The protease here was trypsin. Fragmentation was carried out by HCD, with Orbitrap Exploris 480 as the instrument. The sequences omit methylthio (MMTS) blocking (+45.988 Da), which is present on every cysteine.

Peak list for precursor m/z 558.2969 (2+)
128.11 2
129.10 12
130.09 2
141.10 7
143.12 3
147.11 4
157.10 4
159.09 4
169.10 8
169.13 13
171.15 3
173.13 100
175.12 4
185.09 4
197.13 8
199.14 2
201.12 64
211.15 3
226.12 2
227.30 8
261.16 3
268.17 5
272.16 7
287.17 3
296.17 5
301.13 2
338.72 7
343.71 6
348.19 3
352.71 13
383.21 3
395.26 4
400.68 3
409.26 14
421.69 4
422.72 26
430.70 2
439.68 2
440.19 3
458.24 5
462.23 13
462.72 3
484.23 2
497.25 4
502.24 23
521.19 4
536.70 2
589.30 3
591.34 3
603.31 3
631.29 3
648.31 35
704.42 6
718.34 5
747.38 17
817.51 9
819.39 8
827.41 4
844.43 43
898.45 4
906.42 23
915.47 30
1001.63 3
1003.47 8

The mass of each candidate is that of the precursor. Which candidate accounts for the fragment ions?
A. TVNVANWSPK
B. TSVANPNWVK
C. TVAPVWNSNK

Answer: C

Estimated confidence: 99%
What each peak is: 147.11 y1, 261.16 y2, 348.19 y3, 462.23 y4, 648.31 y5, 747.38 y6, 844.43 y7, 422.72 y7++, 915.47 y8, 458.24 y8++, 201.12 b2, 272.16 b3, 129.10 y1-H2O, 130.09 y1-NH3, 631.29 y5-NH3, 827.41 y7-NH3, 898.45 y8-NH3, 173.13 a2, 141.10 int. AP-CO, 169.10 int. AP, 169.13 int. PV-CO, 197.13 int. PV, 268.17 int. VAP, 301.13 int. WN, 383.21 int. PVW, 497.25 int. PVWN, 159.09 imm W